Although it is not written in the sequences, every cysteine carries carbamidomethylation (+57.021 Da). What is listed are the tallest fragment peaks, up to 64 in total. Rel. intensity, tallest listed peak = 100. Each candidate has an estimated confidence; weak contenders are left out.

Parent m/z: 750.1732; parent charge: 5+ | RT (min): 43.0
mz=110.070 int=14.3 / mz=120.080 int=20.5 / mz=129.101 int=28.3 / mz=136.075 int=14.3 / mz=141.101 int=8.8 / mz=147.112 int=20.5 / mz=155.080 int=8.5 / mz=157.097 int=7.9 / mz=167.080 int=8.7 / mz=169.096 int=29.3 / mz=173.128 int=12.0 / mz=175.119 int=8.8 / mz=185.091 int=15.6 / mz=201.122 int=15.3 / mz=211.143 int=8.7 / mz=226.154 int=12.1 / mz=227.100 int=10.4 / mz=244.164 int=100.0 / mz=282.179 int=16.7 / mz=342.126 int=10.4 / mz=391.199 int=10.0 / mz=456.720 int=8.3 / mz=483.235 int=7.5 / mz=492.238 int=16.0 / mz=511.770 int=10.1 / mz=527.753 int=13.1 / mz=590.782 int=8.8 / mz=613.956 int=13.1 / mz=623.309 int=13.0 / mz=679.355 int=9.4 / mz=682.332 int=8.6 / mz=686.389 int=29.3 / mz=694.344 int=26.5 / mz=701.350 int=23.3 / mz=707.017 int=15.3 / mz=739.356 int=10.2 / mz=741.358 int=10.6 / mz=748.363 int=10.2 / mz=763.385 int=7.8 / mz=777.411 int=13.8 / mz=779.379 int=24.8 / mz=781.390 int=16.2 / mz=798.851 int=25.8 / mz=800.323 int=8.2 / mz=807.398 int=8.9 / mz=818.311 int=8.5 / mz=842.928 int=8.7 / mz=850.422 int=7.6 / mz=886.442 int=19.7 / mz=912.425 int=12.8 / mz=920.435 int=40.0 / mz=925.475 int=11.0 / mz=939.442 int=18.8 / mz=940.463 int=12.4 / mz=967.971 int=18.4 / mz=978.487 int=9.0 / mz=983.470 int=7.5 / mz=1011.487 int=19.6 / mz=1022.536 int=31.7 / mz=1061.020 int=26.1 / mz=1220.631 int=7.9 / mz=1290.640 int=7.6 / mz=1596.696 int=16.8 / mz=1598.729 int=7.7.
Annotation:
H immonium	110.070
F immonium	120.080
y1-H2O	129.101
PA-CO internal	141.101
y1	147.112
PG internal	155.080
PA internal	169.096
SI-CO internal	173.128
SI internal	201.122
LP internal	211.143
y2-H2O	226.154
PE internal	227.100
y2	244.164
LPA internal	282.179
PED internal	342.126
b9²⁺	391.199
b10²⁺	456.720
b11-H2O²⁺	483.235
b11²⁺	492.238
y9²⁺	511.770
b12²⁺	527.753
b14-H2O²⁺	590.782
y18³⁺	613.956
PGHFKD internal	682.332
y15-NH3²⁺	741.358
b17-H2O²⁺	748.363
b9-H2O	763.385
b9	781.390
y25³⁺	850.422
b10	912.425
y18²⁺	920.435
y8	925.475
y19-H2O²⁺	967.971
b11	983.470
y9	1022.536
y21²⁺	1061.020
ID: GSRPGPAGTMAAGSITTLPALPEDGGSGAFPPGHFKDPK (confidence 90%)
Mods: none; Molecular formula: C165H256N46O52S; Monoisotopic mass: 3745.8522 Da; Error: -6.0 ppm; Share of listed intensity explained: 60%; Cleavages seen: 11 of 38; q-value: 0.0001; Residues whose order the peaks leave open: G1-T9, G13-S14, I15-L18, P19-L21, P22-F30, P32-D37

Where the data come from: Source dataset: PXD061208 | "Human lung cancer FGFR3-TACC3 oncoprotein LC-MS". Sample organism: Homo sapiens. Conditions of this sample: strain: A549; material: cell lysate immunoprecipitate; extract: anti-FLAG immunoprecipitation. Cleaved with trypsin. Instrument = Orbitrap Exploris 480; fragmentation = HCD.